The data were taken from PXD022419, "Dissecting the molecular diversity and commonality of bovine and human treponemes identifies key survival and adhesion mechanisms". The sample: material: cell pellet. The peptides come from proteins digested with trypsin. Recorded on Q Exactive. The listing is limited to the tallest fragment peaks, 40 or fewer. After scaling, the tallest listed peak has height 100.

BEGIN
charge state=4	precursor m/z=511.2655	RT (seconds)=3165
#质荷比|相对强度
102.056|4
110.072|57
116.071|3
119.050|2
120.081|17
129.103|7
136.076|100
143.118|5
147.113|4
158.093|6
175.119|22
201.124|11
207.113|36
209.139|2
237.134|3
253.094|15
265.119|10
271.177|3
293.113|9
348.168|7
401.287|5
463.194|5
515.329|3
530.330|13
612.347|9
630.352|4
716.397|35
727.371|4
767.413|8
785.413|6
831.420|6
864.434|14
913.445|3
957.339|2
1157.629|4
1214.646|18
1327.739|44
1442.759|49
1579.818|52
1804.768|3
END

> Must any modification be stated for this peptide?
Modifications to report: none.

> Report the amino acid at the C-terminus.
R, that is, arginine.

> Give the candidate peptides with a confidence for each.
AYEVHDLGIGRDADELLR
Confidence in the match: 0.99

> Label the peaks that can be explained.
102.056 -> imm E, 110.072 -> imm H, 136.076 -> imm Y, 158.093 -> y(1)-NH3, 175.119 -> y(1), 207.113 -> a(2), 209.139 -> int(VH-CO), 237.134 -> int(VH), 253.094 -> int(HD), 265.119 -> int(YE-CO), 271.177 -> y(2)-NH3, 293.113 -> int(YE), 401.287 -> y(3), 530.330 -> y(4), 716.397 -> y(6), 831.420 -> y(7), 1157.629 -> y(10), 1214.646 -> y(11), 1327.739 -> y(12), 1442.759 -> y(13), 1579.818 -> y(14)

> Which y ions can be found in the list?
y1, y3, y4, y6, y7, y10, y11, y12, y13 and y14.